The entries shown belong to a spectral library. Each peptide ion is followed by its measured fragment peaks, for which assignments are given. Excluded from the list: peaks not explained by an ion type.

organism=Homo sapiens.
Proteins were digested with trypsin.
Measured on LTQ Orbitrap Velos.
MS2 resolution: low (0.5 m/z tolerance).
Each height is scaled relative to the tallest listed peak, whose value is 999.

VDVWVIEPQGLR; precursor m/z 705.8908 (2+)
286.17 ... 37 (a3)
314.29 ... 38 (b3)
345.28 ... 28 (y3)
472.24 ... 50 (a4)
473.25 ... 38 (y4)
482.27 ... 37 (b4-H2O)
500.21 ... 275 (b4)
501.13 ... 45 (b4 isotope)
549.39 ... 82 (y9 2+)
570.25 ... 999 (y5)
571.21 ... 300 (y5 isotope)
581.24 ... 53 (b5-H2O)
598.70 ... 87 (y10 2+)
599.27 ... 603 (b5)
600.24 ... 167 (b5 isotope)
681.32 ... 265 (y6-H2O)
684.32 ... 32 (a6)
699.36 ... 159 (y6)
712.41 ... 82 (b6)
713.28 ... 30 (b6 isotope)
812.43 ... 922 (y7)
813.44 ... 339 (y7 isotope)
841.41 ... 438 (b7)
842.37 ... 225 (b7 isotope)
911.52 ... 301 (y8)
912.41 ... 104 (y8 isotope)
1066.51 ... 49 (b9)
1097.54 ... 119 (y9)
1098.54 ... 76 (y9 isotope)
1236.65 ... 60 (b11)
1237.64 ... 33 (b11 isotope)
Est. probability: 99%

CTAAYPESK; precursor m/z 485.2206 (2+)
204.99 ... 363 (b2)
258.06 ... 252 (b3-H2O)
347.16 ... 498 (b4)
383.29 ... 504 (y7 2+)
460.24 ... 516 (y4)
476.13 ... 422 (precursor-H2O 2+)
493.03 ... 87 (b5-NH3)
510.10 ... 533 (b5)
511.10 ... 90 (b5 isotope)
623.19 ... 648 (y5)
624.25 ... 237 (y5 isotope)
694.30 ... 479 (y6)
695.26 ... 181 (y6 isotope)
765.29 ... 999 (y7)
Est. probability: 99%